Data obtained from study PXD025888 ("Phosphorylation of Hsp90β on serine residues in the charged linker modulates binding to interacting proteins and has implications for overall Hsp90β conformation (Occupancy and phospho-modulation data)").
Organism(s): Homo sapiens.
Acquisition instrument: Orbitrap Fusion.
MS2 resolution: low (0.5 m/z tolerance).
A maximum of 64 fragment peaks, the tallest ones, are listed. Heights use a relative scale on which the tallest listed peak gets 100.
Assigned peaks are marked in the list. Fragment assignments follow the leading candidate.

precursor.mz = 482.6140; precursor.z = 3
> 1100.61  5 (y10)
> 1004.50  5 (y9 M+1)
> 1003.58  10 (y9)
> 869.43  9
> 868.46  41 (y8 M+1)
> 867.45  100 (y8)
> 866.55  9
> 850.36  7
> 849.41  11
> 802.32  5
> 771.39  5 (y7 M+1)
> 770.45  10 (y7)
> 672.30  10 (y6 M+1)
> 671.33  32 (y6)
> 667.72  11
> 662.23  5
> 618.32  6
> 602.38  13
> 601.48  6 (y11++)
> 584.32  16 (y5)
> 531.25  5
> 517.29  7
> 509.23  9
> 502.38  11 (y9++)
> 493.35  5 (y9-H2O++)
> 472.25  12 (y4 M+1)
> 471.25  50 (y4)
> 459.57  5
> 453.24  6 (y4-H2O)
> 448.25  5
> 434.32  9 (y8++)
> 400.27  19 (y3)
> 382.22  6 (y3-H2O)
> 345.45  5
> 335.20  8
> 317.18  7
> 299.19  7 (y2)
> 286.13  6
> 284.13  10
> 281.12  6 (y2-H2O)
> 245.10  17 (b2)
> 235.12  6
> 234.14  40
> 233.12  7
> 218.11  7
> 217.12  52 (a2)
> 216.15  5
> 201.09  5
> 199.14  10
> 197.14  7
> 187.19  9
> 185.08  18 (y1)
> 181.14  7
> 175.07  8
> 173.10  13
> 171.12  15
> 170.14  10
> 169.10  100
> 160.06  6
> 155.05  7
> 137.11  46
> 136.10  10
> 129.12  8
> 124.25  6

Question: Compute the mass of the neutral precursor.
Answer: Computed: 1444.820 Da. Method: (m/z − 1.00728) × 3.

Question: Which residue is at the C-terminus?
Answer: It is arginine (R).

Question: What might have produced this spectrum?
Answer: LMTPK(+8)PVSIATNR(+10), 0.99

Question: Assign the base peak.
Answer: m/z 867.45 represents y8, namely the last 8 residues (PVSIATNR), charge 1+.

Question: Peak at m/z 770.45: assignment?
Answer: It is y7 at m/z 770.45: the last 7 residues (VSIATNR), charge 1+.